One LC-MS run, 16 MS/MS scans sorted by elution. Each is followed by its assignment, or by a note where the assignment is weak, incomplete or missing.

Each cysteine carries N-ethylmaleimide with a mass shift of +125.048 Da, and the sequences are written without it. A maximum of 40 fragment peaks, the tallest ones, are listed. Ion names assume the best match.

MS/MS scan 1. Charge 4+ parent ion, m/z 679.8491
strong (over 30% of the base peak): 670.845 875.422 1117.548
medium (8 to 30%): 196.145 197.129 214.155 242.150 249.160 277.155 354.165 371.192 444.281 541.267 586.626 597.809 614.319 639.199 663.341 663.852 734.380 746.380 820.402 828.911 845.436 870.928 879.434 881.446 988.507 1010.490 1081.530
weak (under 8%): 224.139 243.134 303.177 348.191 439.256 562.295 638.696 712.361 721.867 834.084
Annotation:
243.13: y4-H2O++
562.30: y10-NH3++
586.63: y16+++
614.32: y11++
663.85: y12++
712.36: y13-H2O++
820.40: y15-NH3++
828.91: y15++
834.08: y23+++
845.44: b8+
870.93: y16-NH3++
879.43: y16++
Rank 1: SKINSSDIITSQDVSQANRPAGDRR as its M+1 isotope
Confidence in the match: 0.90

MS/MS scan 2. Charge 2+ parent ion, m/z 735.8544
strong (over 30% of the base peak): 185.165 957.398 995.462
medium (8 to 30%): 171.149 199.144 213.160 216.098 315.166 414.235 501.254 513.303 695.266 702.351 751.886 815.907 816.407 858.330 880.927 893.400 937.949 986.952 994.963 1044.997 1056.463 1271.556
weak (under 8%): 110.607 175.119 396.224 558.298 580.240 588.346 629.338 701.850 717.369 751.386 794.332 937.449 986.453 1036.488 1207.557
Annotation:
171.15: a2+
175.12: y1+
199.14: b2+
315.17: int VSQ
396.22: b4-H2O+
414.24: b4+
513.30: b5+
580.24: y4+
695.27: y5+
794.33: y6-CH4SO+
858.33: y6+
893.40: y7-CH4SO+
957.40: y7+
1056.46: y8+
1207.56: y10-CH4SO+
1271.56: y10+
Rank 1: VVSQVVYDEEM[+15.9949]R as its M+1 isotope
Confidence in the match: 0.99

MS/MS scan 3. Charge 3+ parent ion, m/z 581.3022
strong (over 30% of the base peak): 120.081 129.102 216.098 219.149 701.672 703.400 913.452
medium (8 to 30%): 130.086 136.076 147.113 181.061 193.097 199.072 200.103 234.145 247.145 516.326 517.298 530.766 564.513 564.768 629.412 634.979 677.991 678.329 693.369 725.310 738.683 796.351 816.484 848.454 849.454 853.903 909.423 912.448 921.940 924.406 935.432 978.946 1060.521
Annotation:
129.10: y1-H2O+
130.09: y1-NH3+
147.11: y1+
517.30: y4+
703.40: y6+
725.31: b6+
796.35: b7+
816.48: y7+
924.41: b8+
Rank 1: THEDIEAQISVIQEK as its M+2 isotope
Confidence in the match: 0.90

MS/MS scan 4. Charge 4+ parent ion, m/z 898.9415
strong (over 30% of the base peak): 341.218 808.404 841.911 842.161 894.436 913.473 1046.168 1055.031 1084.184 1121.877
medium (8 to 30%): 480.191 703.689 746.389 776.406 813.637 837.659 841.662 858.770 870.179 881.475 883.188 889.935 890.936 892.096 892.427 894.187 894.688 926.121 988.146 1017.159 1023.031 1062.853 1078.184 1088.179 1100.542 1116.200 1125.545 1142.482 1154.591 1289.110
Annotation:
341.22: b3+
703.69: y18+++
746.39: y19+++
776.41: y13-CH4SO++
808.40: y13++
841.66: y29++++
841.91: y29++++ isotope
842.16: y29++++ 2nd isotope
858.77: y22+++
881.48: y15-CH4SO++
894.19: prec-NH3++++
894.44: prec-NH3++++ isotope
894.69: prec-NH3++++ 2nd isotope
913.47: y15++
926.12: y24+++
988.15: y25+++
1017.16: y26+++
1023.03: y18-CH4SO++
1046.17: y27+++
1055.03: y18++
1084.18: y28+++
1121.88: y29+++
1154.59: y20++
Rank 1: NLINSSWSDHEAKPGEPIPFSIHEQDRAM[+15.9949]IR as its M+2 isotope
Confidence in the match: 0.80
Alternatives: NLIN[+0.9840]SSWSDHEAKPGEPIPFSIHEQDRAM[+15.9949]IR as its M+1 isotope (0.05); something unlisted (0.15)

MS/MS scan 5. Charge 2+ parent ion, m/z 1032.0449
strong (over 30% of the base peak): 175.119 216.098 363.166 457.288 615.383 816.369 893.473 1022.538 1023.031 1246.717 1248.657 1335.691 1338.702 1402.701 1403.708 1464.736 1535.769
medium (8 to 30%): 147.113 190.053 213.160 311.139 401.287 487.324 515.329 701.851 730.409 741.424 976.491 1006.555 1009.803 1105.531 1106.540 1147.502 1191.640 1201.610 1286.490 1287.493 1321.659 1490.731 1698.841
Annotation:
175.12: y1+
515.33: y4+
741.42: y6+
816.37: b6+
1022.54: prec-H2O++
1023.03: prec-NH3++
1246.72: y10+
1321.66: b10+
Rank 1: FAYRYDTYLKPEQVLR as its M+1 isotope
Confidence in the match: 0.80
Alternatives: something unlisted (0.20)

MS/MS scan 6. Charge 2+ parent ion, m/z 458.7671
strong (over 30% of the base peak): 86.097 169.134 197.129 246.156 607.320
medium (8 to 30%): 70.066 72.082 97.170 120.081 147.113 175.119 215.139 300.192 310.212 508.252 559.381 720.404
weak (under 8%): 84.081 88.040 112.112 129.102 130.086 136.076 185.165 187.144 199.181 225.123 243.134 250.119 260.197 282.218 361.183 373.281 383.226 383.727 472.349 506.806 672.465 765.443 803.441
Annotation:
72.08: V immonium
86.10: L/I immonium
88.04: D immonium
112.11: a1+
120.08: F immonium
169.13: a2+
175.12: y1+
197.13: b2+
246.16: y2+
282.22: a3+
310.21: b3+
361.18: y3+
508.25: y4+
607.32: y5+
720.40: y6+
Rank 1: [+26.0157]-LGLVFDAR
Confidence in the match: 0.70
Alternatives: something unlisted (0.30)

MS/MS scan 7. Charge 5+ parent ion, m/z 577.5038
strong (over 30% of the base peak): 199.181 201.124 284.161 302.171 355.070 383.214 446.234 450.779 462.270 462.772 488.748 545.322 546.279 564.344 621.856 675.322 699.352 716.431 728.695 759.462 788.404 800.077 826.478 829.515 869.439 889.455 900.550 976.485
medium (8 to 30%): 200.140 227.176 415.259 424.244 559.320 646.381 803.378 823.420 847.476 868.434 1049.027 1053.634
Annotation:
284.16: b3-H2O+
302.17: b3+
383.21: y3+
415.26: b4+
488.75: y8++
546.28: y4+
675.32: y5+
699.35: y18+++
788.40: y6+
823.42: y22+++
889.46: y7+
976.49: y8+
Rank 1: TSIIATISPGHKDIEETLSTLEYAHR as its M+1 isotope
Confidence in the match: 0.90

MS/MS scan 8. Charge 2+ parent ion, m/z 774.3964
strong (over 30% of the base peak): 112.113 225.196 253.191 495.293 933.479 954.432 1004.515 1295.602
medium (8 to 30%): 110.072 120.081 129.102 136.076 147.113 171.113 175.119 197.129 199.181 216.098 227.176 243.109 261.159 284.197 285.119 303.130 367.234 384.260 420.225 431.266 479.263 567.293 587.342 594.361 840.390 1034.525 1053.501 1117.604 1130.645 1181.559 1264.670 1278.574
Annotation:
112.11: a1+
120.08: F immonium
129.10: y1-H2O+
147.11: y1+
225.20: a2+
243.11: int NQ
253.19: b2+
367.23: b3+
420.23: y3+
495.29: b4+
567.29: y4+
594.36: b5+
840.39: y7+
954.43: y8+
1053.50: y9+
1181.56: y10+
1278.57: y11-NH3+
1295.60: y11+
Rank 1: [+26.0157]-LLNQVNGSEFSWK
Confidence in the match: 0.75
Alternatives: something unlisted (0.25)

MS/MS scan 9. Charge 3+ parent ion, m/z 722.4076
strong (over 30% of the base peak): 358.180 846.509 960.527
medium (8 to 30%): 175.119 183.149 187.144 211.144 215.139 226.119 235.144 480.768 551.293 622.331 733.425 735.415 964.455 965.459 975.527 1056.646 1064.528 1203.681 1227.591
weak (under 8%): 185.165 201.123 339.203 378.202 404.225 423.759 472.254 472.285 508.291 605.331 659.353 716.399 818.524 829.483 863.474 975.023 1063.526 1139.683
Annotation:
175.12: y1+
183.15: int LP-CO
211.14: int LP
226.12: int PQ
339.20: int PQI
358.18: int PLM[+15.9949]
378.20: int IYT
404.23: y3+
423.76: b7++
472.25: y8-NH3++
472.29: b8++
480.77: y8++
551.29: y4+
622.33: y5+
659.35: y11++
716.40: b6-NH3+
733.43: b6+
735.42: y6+
829.48: b7-NH3+
846.51: b7+
863.47: y7+
960.53: y8+
1056.65: b9+
1139.68: b10-CH4SO+
1203.68: b10+
Rank 1: KIYTNLLPLM[+15.9949]PQIAFTQR as its M+2 isotope
Confidence in the match: 0.99

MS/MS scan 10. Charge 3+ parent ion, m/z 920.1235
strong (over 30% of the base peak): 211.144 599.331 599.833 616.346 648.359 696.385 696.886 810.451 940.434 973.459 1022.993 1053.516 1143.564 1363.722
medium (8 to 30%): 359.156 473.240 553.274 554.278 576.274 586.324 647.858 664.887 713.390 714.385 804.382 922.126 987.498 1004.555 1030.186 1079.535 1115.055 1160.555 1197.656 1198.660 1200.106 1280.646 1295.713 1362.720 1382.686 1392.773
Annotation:
359.16: b4+
576.27: y5+
713.39: b8+
804.38: y7+
973.46: y18++
1022.99: y19++
1079.54: y20++
1115.06: y21++
1143.56: y22++
1160.56: y10+
1200.11: y23++
Rank 1: TGEALGALVADDDGAKINEILDTDNAR as its M+1 isotope
Confidence in the match: 0.90

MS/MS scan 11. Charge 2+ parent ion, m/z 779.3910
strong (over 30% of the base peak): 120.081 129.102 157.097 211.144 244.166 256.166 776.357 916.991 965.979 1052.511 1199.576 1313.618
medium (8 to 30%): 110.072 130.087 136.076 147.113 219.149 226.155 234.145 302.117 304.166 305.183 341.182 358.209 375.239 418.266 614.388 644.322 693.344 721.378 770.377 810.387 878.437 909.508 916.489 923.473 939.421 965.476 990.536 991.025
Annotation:
120.08: F immonium
129.10: y1-H2O+
130.09: y1-NH3+
136.08: Y immonium
147.11: y1+
226.16: y2-H2O+
244.17: y2+
341.18: y3-NH3+
358.21: y3+
721.38: y11++
770.38: prec-NH3++
776.36: b6+
878.44: y7-H2O+
939.42: b7+
1052.51: b8+
1199.58: b9+
1313.62: b10+
Rank 1: DREFLDYLFNPK as its M+1 isotope
Confidence in the match: 0.99

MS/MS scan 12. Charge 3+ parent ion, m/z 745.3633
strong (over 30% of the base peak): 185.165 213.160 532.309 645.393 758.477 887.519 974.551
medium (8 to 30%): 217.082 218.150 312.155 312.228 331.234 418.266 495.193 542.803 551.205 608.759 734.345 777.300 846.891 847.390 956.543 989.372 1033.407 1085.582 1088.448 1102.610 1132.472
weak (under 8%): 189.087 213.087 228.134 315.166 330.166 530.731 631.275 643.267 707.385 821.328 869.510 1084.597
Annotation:
185.17: a2+
189.09: int SE-CO
213.09: int PD
213.16: b2+
217.08: int SE
218.15: y2+
228.13: int VQ
312.16: int PDV
312.23: b3+
315.17: int VQS
330.17: int VTE
331.23: y3+
418.27: y4+
532.31: y5+
542.80: y10-H2O++
645.39: y6+
707.39: y13++
758.48: y7+
821.33: b7+
846.89: y15++
847.39: y15++ isotope
869.51: y8-H2O+
887.52: y8+
956.54: y9-H2O+
974.55: y9+
1033.41: b9+
1084.60: y10-H2O+
1085.58: y10-NH3+
1102.61: y10+
1132.47: b10+
Rank 1: VIVTEPEPDVQSELLNSLAK + an iron(III) ion in place of three protons (+52.911 Da) (site open)
Confidence in the match: 0.90

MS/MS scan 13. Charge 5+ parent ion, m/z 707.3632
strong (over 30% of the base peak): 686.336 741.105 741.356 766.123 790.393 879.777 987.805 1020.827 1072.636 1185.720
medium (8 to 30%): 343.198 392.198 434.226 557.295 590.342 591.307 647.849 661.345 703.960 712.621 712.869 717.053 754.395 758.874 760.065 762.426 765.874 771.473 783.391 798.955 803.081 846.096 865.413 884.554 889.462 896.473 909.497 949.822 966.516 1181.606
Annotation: -
Rank 1: no reliable match

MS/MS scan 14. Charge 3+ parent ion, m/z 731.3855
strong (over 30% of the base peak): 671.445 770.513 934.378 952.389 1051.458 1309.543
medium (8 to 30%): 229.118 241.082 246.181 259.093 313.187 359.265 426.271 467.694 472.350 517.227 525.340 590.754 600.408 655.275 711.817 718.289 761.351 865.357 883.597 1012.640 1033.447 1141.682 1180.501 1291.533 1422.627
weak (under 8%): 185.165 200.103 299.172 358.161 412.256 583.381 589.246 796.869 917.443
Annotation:
200.10: int AQ
229.12: int VE
241.08: int EE-H2O
246.18: y2+
259.09: int EE
299.17: int VAQ
313.19: int AQL
358.16: int VEE
359.27: y3+
412.26: int LVAQ
426.27: int AQLL
467.69: b8-H2O++
472.35: y4+
517.23: b9-H2O++
583.38: y5-NH3+
589.25: b5+
590.75: b10++
600.41: y5+
655.28: b11++
671.45: y6+
711.82: b12++
718.29: b6+
761.35: b13++
770.51: y7+
796.87: b14++
865.36: b7+
883.60: y8+
917.44: b16++
934.38: b8-H2O+
952.39: b8+
1012.64: y9+
1033.45: b9-H2O+
1051.46: b9+
1141.68: y10+
1180.50: b10+
1291.53: b11-H2O+
1309.54: b11+
1422.63: b12+
Rank 1: [+42.0106]-KSDTDEFSVEELVAQLLVK
Confidence in the match: 0.40
Alternatives: something unlisted (0.60)

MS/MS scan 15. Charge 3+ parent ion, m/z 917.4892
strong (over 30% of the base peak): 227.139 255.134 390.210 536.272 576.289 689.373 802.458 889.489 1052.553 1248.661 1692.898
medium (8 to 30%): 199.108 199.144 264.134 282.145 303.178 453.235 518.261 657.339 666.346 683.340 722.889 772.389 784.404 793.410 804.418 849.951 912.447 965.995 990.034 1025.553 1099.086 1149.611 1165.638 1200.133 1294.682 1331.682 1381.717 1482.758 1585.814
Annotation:
199.11: int PT
227.14: a2+
255.13: b2+
303.18: y3+
390.21: y4+
453.24: b4+
518.26: int PTTFA
536.27: b5-H2O+
576.29: y5+
683.34: b6-H2O+
689.37: y6+
772.39: b7+
784.40: b15-H2O++
793.41: b15++
802.46: y7+
849.95: b16++
889.49: y8+
912.45: b9-H2O+
966.00: b18-H2O++
990.03: y18++
1025.55: y19++
1052.55: y9+
1099.09: y20++
1149.61: y21++
1165.64: y10+
1200.13: y22++
1248.66: y23++
1294.68: y11+
1381.72: y12+
1482.76: y13+
1585.81: b15+
1692.90: y15+
Rank 1: [+26.0157]-IDPTTFASAKPLTSEIYSLIWSGAR
Confidence in the match: 0.85
Alternatives: something unlisted (0.15)

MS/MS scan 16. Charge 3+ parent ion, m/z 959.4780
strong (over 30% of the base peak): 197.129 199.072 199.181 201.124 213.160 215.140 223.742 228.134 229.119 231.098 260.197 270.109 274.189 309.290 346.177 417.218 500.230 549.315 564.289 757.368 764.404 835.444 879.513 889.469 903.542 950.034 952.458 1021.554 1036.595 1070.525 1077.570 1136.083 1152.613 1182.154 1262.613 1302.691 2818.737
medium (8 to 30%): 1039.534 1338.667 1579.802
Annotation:
231.10: b2+
417.22: y3+
564.29: y4+
764.40: y6+
835.44: y7+
1077.57: y9+
Rank 1: TEASIGNSTESLALFFEELATVFNQR as its M+2 isotope
Confidence in the match: 0.60
Alternatives: something unlisted (0.40)

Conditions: The sample derives from Drosophila melanogaster. Experimental condition: strain: S2R+; material: cells; genotype: control knockdown (lacZ dsRNA). Proteolysis: trypsin. For these measurements the instrument was Q Exactive Plus and fragmentation was done by HCD.